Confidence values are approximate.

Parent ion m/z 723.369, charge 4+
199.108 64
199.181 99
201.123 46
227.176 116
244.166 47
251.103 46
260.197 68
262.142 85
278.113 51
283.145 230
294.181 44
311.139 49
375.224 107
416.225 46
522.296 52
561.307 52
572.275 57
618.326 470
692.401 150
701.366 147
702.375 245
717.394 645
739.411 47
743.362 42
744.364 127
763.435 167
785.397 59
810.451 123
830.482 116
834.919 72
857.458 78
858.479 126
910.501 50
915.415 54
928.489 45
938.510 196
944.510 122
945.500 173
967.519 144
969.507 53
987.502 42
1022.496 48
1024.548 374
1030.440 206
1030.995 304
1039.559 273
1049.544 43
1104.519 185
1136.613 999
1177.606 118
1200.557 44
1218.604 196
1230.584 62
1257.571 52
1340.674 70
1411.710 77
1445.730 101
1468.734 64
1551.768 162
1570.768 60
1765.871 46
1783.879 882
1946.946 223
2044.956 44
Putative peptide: GKAEAHFSLVHYAGTVDYNIVGWLDK
Estimated probability: 99%
PTMs: none; Theoretical neutral mass: 2889.4450 Da; Cleavages seen: 14 of 25
Explained peaks:
ion	m/z
y2	262.142
y3	375.224
y4	561.307
y5	618.326
y6	717.394
b15 2+	785.397
y7	830.482
b16 2+	834.919
y8	944.510
b19-NH3 2+	1022.496
b19 2+	1030.995
b11	1177.606
b12	1340.674
b13	1411.710
prec 2+	1445.730
b14	1468.734
b15-H2O	1551.768
b17-H2O	1765.871
b17	1783.879
b18	1946.946

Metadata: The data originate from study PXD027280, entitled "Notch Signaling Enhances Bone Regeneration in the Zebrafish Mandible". The biological material was derived from Danio rerio. Recorded for this sample: material: regenerating mandible tissue. The protein sample was treated with trypsin for digestion. Recorded on Q Exactive HF. Multiply charged fragments may be listed at their singly charged m/z, since the data were charge-deconvoluted.